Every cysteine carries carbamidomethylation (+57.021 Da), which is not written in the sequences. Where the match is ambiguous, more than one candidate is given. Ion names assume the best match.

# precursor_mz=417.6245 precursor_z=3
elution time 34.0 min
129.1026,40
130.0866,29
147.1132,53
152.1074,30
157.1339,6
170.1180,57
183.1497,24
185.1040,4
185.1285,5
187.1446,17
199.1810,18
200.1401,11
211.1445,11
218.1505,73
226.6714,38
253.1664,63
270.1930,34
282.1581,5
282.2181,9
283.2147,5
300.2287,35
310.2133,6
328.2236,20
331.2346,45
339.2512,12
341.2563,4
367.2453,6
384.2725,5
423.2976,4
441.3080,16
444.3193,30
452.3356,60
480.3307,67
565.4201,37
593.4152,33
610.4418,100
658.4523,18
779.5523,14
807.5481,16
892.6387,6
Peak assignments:
m/z 218.1505: y2
m/z 480.3307: b4
m/z 253.1664: b2-NH3
m/z 452.3356: a4
m/z 147.1132: y1
m/z 331.2346: y3
m/z 129.1026: y1-H2O
m/z 565.4201: a5
m/z 300.2287: internal-LK[hydroxyisobutyryl]-CO
m/z 270.1930: b2
m/z 593.4152: b5
m/z 444.3193: y4
m/z 130.0866: y1-NH3
m/z 183.1497: internal-PI-CO
m/z 328.2236: internal-LK[hydroxyisobutyryl]
m/z 658.4523: y5
m/z 807.5481: b6
m/z 441.3080: internal-ILK[hydroxyisobutyryl]
m/z 779.5523: a6
m/z 339.2512: a3
m/z 211.1445: internal-PI
m/z 200.1401: y2-H2O
m/z 157.1339: internal-LA-CO
m/z 367.2453: b3
m/z 185.1285: internal-LA
Call: LRPILK[hydroxyisobutyryl]ILAK, probable
Chemical formula: C60H111N15O13; Calculated mass: 1249.8486 Da; Share of listed intensity explained: 71%; Bonds covered: 8 of 9; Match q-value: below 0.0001; Protein match: ATP-dependent 6-phosphofructokinase, muscle type (Pfkm, P47857); Residues: 745-754; Species: Mus musculus; Precursor neutral mass: 1249.852 Da; Order not fixed by the main ion series: L1-R2

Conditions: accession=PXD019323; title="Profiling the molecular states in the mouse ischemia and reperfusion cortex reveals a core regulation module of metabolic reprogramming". Species: Mus musculus. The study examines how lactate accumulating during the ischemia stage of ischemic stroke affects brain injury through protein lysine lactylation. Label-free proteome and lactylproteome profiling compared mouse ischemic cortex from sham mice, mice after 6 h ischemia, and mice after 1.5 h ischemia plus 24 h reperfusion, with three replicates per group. The enzyme used for digestion was trypsin. Fragmentation: HCD; instrument: Q Exactive Plus.